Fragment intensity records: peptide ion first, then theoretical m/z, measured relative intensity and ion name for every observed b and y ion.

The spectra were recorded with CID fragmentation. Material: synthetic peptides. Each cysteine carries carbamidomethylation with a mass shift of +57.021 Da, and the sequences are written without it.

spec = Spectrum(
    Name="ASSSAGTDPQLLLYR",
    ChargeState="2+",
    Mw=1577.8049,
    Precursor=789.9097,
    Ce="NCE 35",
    data=[(246.1084,0.01,"b3"),(333.1405,0.04,"b4"),(338.1823,0.23,"y2"),(404.1776,0.09,"b5"),(451.2664,0.42,"y3"),(461.1991,0.04,"b6"),(509.2900,0.03,"y8^2"),(562.2467,0.06,"b7"),(564.3504,0.24,"y4"),(588.3246,0.02,"y10^2"),(667.3591,0.08,"y12^2"),(677.2737,0.49,"b8"),(677.4344,0.49,"y5"),(710.8752,0.11,"y13^2"),(754.3912,0.08,"y14^2"),(805.4930,0.02,"y6"),(902.3850,1.00,"b10"),(902.5458,1.00,"y7"),(1015.4691,0.14,"b11"),(1017.5728,0.50,"y8"),(1118.6205,0.23,"y9"),(1128.5531,0.25,"b12"),(1175.6418,0.72,"y10"),(1241.6372,0.22,"b13"),(1246.6790,0.14,"y11"),(1333.7111,0.02,"y12"),(1404.7006,0.09,"b14"),(1420.7430,0.01,"y13")]
)

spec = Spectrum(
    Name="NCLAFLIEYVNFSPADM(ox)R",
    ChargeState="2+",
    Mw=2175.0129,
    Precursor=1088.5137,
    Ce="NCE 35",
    data=[(322.1544,0.05,"y2"),(388.1649,0.03,"b3"),(437.1813,0.04,"y3"),(459.2020,0.05,"b4"),(508.2184,0.02,"y4"),(605.2712,0.81,"y5"),(606.2704,0.36,"b5"),(608.2768,0.01,"y10^2"),(692.3032,1.00,"y6"),(719.3545,0.09,"b6"),(729.3401,0.01,"y12^2"),(832.4386,0.14,"b7"),(839.3716,0.27,"y7"),(859.4163,0.01,"y14^2"),(894.9349,0.01,"y15^2"),(951.4769,0.01,"y16^2"),(953.4146,0.88,"y8"),(961.4811,0.14,"b8"),(1031.4923,0.03,"y17^2"),(1052.4829,0.34,"y9"),(1124.5444,0.18,"b9"),(1215.5463,0.34,"y10"),(1223.6129,0.45,"b10"),(1337.6559,0.10,"b11"),(1344.5889,0.38,"y11"),(1457.6730,0.20,"y12"),(1484.7242,0.64,"b12"),(1570.7570,0.09,"y13"),(1571.7562,0.46,"b13"),(1668.8091,0.01,"b14"),(1717.8254,0.05,"y14"),(1739.8462,0.02,"b15"),(1788.8625,0.02,"y15"),(1854.8730,0.02,"b16"),(1901.9467,0.01,"y16")]
)

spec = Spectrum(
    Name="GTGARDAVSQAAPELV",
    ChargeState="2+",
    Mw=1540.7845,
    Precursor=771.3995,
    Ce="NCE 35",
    data=[(231.1703,0.01,"y2"),(287.1350,0.01,"b4"),(360.2129,0.01,"y3"),(443.2361,0.01,"b5"),(457.2657,0.53,"y4"),(472.2332,0.01,"b10^2"),(507.7518,0.01,"b11^2"),(528.3028,0.11,"y5"),(543.2703,0.02,"b12^2"),(558.2631,0.01,"b6"),(591.7968,0.01,"b13^2"),(599.3399,0.04,"y6"),(628.3357,0.01,"y12^2"),(629.3002,0.02,"b7"),(656.3180,0.10,"b14^2"),(663.8542,0.02,"y13^2"),(692.3650,0.01,"y14^2"),(712.8600,0.45,"b15^2"),(727.3985,0.04,"y7"),(728.3686,0.18,"b8"),(742.8888,0.01,"y15^2"),(814.4305,0.11,"y8"),(815.4006,0.06,"b9"),(913.4989,0.01,"y9"),(943.4592,0.08,"b10"),(984.5360,0.01,"y10"),(1014.4963,0.18,"b11"),(1085.5334,1.00,"b12"),(1099.5630,0.01,"y11"),(1182.5862,0.01,"b13"),(1255.6641,0.01,"y12"),(1311.6288,0.01,"b14"),(1326.7012,0.01,"y13"),(1383.7227,0.01,"y14"),(1424.7129,0.01,"b15")]
)

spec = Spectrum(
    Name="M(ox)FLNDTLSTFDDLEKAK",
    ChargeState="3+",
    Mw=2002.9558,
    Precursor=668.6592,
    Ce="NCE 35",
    data=[(218.1499,0.01,"y2"),(294.6894,0.01,"y5^2"),(295.1111,0.08,"b2"),(346.2449,0.02,"y3"),(352.2029,0.02,"y6^2"),(408.1952,0.12,"b3"),(409.7163,0.01,"y7^2"),(475.2875,0.01,"y4"),(483.2505,0.03,"y8^2"),(522.2381,0.03,"b4"),(533.7744,0.01,"y9^2"),(577.2904,0.15,"y10^2"),(588.3715,0.02,"y5"),(637.2650,0.04,"b5"),(684.3563,0.09,"y12^2"),(703.3985,0.04,"y6"),(738.3127,0.02,"b6"),(741.8698,0.16,"y13^2"),(798.8912,0.77,"y14^2"),(818.4254,0.05,"y7"),(851.3968,0.09,"b7"),(855.4332,1.00,"y15^2"),(928.9675,0.20,"y16^2"),(929.4324,0.20,"b16^2"),(938.4288,0.02,"b8"),(965.4938,0.04,"y8"),(1039.4764,0.01,"b9"),(1066.5415,0.02,"y9"),(1153.5735,0.04,"y10"),(1266.6576,0.01,"y11"),(1301.5718,0.01,"b11"),(1416.5988,0.01,"b12"),(1596.7751,0.01,"y14")]
)

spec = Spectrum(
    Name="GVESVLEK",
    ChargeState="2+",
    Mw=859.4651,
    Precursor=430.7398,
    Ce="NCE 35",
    data=[(147.1128,0.02,"y1"),(157.0972,0.23,"b2"),(276.1554,0.05,"y2"),(286.1397,0.06,"b3"),(288.1736,0.01,"y5^2"),(352.6949,0.09,"y6^2"),(373.1718,0.02,"b4"),(389.2395,0.07,"y3"),(402.2291,0.02,"y7^2"),(472.2402,0.03,"b5"),(488.3079,0.04,"y4"),(575.3399,0.24,"y5"),(585.3243,0.03,"b6"),(704.3825,1.00,"y6"),(714.3668,0.06,"b7"),(803.4509,0.01,"y7")]
)

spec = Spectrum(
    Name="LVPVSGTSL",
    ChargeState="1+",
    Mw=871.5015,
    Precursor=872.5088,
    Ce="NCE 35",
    data=[(310.2125,0.01,"b3"),(320.1816,0.01,"y3"),(377.2031,0.01,"y4"),(409.2809,0.01,"b4"),(464.2351,0.05,"y5"),(496.3130,0.02,"b5"),(553.3344,0.01,"b6"),(563.3035,0.01,"y6"),(654.3821,0.06,"b7"),(660.3563,1.00,"y7"),(741.4141,0.09,"b8"),(759.4247,0.01,"y8")]
)

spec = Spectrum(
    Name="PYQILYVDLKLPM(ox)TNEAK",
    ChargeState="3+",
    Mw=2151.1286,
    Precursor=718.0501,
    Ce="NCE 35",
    data=[(218.1499,0.02,"y2"),(261.1234,0.14,"b2"),(347.1925,0.01,"y3"),(355.1629,0.04,"y6^2"),(389.1819,0.34,"b3"),(403.6893,0.04,"y7^2"),(460.2313,0.04,"y8^2"),(461.2354,0.02,"y4"),(502.2660,0.19,"b4"),(524.2788,0.04,"y9^2"),(562.2831,0.01,"y5"),(580.8208,0.46,"y10^2"),(615.3501,0.25,"b5"),(617.3475,0.03,"b10^2"),(638.3343,0.12,"y11^2"),(673.8896,0.13,"b11^2"),(687.8685,0.19,"y12^2"),(709.3185,0.05,"y6"),(722.4160,0.01,"b12^2"),(769.4001,0.57,"y13^2"),(778.4134,0.16,"b6"),(795.9337,0.01,"b13^2"),(806.3713,0.48,"y7"),(825.9422,0.59,"y14^2"),(846.4575,0.01,"b14^2"),(877.4818,0.11,"b7"),(882.4843,0.62,"y15^2"),(919.4553,0.20,"y8"),(946.5135,1.00,"y16^2"),(968.0002,0.06,"b16^2"),(992.5088,0.19,"b8"),(1028.0452,0.22,"y17^2"),(1047.5503,0.02,"y9"),(1105.5928,0.08,"b9"),(1160.6344,0.02,"y10"),(1233.6877,0.04,"b10"),(1275.6613,0.01,"y11"),(1346.7719,0.02,"b11"),(1374.7297,0.01,"y12"),(1537.7931,0.01,"y13"),(1650.8771,0.01,"y14"),(1691.9077,0.01,"b14")]
)

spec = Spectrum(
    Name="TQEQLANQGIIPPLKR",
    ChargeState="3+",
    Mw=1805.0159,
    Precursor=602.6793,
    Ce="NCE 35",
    data=[(175.1190,0.01,"y1"),(230.1135,0.08,"b2"),(257.1790,0.01,"y4^2"),(303.2139,0.01,"y2"),(305.7054,0.04,"y5^2"),(359.1561,0.03,"b3"),(362.2474,0.01,"y6^2"),(416.2980,0.02,"y3"),(447.3002,0.01,"y8^2"),(487.2147,0.02,"b4"),(511.3295,0.02,"y9^2"),(513.3508,0.02,"y4"),(568.3510,0.05,"y10^2"),(600.2988,0.01,"b5"),(603.8695,0.01,"y11^2"),(610.4035,0.13,"y5"),(660.4115,0.09,"y12^2"),(671.3359,0.02,"b6"),(723.4875,0.06,"y6"),(724.4408,0.24,"y13^2"),(785.3788,0.01,"b7"),(788.9621,1.00,"y14^2"),(816.4594,0.01,"b15^2"),(836.5717,0.01,"y7"),(852.9914,0.01,"y15^2"),(893.5931,0.02,"y8"),(913.4374,0.01,"b8"),(970.4589,0.01,"b9"),(1021.6517,0.01,"y9"),(1083.5430,0.01,"b10"),(1135.6946,0.01,"y10"),(1196.6270,0.01,"b11"),(1206.7317,0.01,"y11")]
)

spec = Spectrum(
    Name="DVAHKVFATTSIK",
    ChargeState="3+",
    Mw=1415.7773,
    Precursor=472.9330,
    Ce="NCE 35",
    data=[(147.1128,0.01,"y1"),(174.1181,0.01,"y3^2"),(212.1030,0.01,"b4^2"),(215.1026,0.11,"b2"),(260.1969,0.01,"y2"),(275.1658,0.01,"y5^2"),(276.1505,0.01,"b5^2"),(286.1397,0.05,"b3"),(310.6843,0.01,"y6^2"),(325.6847,0.05,"b6^2"),(347.2289,0.02,"y3"),(384.2185,0.04,"y7^2"),(399.2189,0.07,"b7^2"),(423.1987,0.02,"b4"),(433.7527,0.02,"y8^2"),(434.7374,0.18,"b8^2"),(448.2766,0.06,"y4"),(485.2613,0.01,"b9^2"),(497.8002,0.05,"y9^2"),(549.3243,0.09,"y5"),(551.2936,0.05,"b5"),(566.3297,0.13,"y10^2"),(579.3011,0.02,"b11^2"),(601.8482,1.00,"y11^2"),(620.3614,0.12,"y6"),(635.8431,0.01,"b12^2"),(650.3621,0.04,"b6"),(651.3824,0.03,"y12^2"),(767.4298,0.10,"y7"),(797.4304,0.01,"b7"),(866.4982,0.04,"y8"),(868.4676,0.01,"b8"),(969.5153,0.01,"b9"),(994.5931,0.03,"y9"),(1070.5629,0.01,"b10")]
)

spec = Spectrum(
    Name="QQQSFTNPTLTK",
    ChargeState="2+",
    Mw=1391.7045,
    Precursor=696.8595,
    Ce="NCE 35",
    data=[(248.1605,0.13,"y2"),(257.1244,0.05,"b2"),(337.1976,0.01,"y6^2"),(361.2445,0.06,"y3"),(385.1830,0.04,"b3"),(461.2556,0.01,"y8^2"),(462.2922,0.02,"y4"),(472.2150,0.01,"b4"),(559.3450,0.87,"y5"),(568.8010,0.09,"y10^2"),(619.2834,0.03,"b5"),(632.8303,0.02,"y11^2"),(673.3879,0.42,"y6"),(720.3311,0.02,"b6"),(774.4356,1.00,"y7"),(834.3741,0.04,"b7"),(921.5040,0.37,"y8"),(931.4268,0.01,"b8"),(1008.5360,0.39,"y9"),(1032.4745,0.01,"b9"),(1136.5946,0.21,"y10"),(1145.5586,0.03,"b10"),(1246.6062,0.02,"b11"),(1264.6532,0.01,"y11")]
)